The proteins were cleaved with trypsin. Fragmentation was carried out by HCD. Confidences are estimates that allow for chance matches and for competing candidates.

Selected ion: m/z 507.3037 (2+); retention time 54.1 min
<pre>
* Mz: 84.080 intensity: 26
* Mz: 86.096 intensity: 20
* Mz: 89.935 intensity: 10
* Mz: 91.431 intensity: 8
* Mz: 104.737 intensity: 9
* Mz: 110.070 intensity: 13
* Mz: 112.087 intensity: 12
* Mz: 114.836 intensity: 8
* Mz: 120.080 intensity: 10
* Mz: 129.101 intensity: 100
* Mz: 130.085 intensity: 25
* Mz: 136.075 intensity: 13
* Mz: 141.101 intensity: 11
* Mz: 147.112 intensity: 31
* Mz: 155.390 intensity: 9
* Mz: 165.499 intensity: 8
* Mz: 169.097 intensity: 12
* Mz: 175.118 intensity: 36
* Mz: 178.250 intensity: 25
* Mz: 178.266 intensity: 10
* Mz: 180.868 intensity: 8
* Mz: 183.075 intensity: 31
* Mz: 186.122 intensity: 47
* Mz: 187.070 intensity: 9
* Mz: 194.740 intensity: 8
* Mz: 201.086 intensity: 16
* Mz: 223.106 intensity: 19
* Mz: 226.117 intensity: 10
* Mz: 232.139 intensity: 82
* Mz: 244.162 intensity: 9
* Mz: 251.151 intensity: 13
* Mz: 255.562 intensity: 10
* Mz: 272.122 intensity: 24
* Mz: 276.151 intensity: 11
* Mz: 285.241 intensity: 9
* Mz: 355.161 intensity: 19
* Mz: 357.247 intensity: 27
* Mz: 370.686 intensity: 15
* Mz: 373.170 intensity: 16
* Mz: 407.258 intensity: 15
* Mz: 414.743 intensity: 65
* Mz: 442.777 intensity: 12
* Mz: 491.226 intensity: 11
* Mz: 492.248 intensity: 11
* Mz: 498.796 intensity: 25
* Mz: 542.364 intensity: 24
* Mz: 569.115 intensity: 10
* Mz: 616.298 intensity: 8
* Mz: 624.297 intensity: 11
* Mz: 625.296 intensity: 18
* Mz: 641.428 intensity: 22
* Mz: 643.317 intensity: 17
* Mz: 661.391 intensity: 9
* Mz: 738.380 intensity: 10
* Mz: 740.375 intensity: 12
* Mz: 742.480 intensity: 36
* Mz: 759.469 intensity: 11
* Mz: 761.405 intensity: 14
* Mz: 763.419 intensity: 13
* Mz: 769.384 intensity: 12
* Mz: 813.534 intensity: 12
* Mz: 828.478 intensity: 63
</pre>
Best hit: (+42.01)-SAATVGKPIK - very strong, 99%
Modified residues: acetylation on the N-terminus; Precursor mass error: +1.1 ppm; Bonds covered: 7 of 9; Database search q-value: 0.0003; Precursor neutral mass: 1012.593 Da; Residues whose order the peaks leave open: G6-K7, P8-I9
Marked peaks: 84.08 [K-NH3 immonium] | 86.10 [L/I immonium] | 129.10 [y1-H2O] | 130.09 [y1-NH3] | 147.11 [y1] | 183.08 [b2-H2O] | 201.09 [b2] | 272.12 [b3] | 355.16 [b4-H2O] | 357.25 [y3] | 373.17 [b4] | 407.26 [y8++] | 442.78 [y9++] | 542.36 [y5] | 641.43 [y6] | 742.48 [y7]